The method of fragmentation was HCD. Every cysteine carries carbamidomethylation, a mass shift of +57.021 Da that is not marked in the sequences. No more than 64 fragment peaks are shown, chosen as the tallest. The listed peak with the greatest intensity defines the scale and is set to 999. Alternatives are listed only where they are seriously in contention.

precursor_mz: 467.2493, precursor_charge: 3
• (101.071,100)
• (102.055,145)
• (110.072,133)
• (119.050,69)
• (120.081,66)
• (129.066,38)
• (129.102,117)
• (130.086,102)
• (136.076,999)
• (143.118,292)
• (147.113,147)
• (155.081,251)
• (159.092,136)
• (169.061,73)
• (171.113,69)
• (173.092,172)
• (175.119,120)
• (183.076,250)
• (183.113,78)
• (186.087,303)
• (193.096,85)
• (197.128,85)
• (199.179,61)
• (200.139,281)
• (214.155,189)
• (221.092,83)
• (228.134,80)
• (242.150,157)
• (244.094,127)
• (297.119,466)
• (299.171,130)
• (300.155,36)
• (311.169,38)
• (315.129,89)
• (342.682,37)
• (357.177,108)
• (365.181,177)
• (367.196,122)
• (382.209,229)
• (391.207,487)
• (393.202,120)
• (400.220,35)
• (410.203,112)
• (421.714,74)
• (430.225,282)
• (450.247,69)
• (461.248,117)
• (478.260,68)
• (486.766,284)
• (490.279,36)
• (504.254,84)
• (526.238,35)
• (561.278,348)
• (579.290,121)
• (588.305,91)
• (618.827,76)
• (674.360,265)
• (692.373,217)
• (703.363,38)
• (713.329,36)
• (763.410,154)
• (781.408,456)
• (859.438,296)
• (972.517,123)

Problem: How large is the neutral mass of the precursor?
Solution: Using (m/z − 1.00728) × 3, the mass is 1398.726 Da.

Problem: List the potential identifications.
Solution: EANILGQIGHGYK
ID confidence: very high
Competing matches: none close

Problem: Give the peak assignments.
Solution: 147.113 = y(1), 367.196 = y(3), 504.254 = y(4), 561.278 = y(5), 674.360 = y(6), 859.438 = y(8), 430.225 = y(8)²⁺, 972.517 = y(9), 486.766 = y(9)²⁺, 315.129 = b(3), 129.102 = y(1)-H2O, 130.086 = y(1)-NH3, 393.202 = y(7)-NH3²⁺, 421.714 = y(8)-NH3²⁺, 478.260 = y(9)-NH3²⁺, 183.076 = b(2)-H2O, 297.119 = b(3)-H2O, 410.203 = b(4)-H2O, 102.055 = a(1), 173.092 = a(2), 461.248 = precursor-H2O³⁺, 143.118 = LG-CO internal, 171.113 = LG internal, 186.087 = AN internal, 193.096 = GY-CO internal, 200.139 = NI-CO internal, 214.155 = QI-CO internal, 221.092 = GY internal, 228.134 = NI internal, 242.150 = QI internal, 299.171 = ANI internal, 101.071 = immonium Q, 110.072 = immonium H, 136.076 = immonium Y